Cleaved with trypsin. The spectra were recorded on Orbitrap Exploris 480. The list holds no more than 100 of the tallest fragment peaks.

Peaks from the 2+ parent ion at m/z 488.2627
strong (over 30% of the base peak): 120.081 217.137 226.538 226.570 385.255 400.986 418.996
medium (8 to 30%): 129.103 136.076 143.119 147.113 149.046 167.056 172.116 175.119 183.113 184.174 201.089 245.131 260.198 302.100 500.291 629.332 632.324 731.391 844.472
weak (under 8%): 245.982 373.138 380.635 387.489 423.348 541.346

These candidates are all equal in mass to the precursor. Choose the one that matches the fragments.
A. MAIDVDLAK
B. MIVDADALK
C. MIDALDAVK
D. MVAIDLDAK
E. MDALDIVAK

Candidate B, MIVDADALK. How many b and y ions does each candidate match? 2 for A, 6 for B, 4 for C, 2 for D and 2 for E.

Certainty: very high, 99%
Annotated peaks: y1 = 147.113, y2 = 260.198, y6 = 632.324, y7 = 731.391, y8 = 844.472, b2 = 245.131, y1-H2O = 129.103, a2 = 217.137, int DAD = 302.100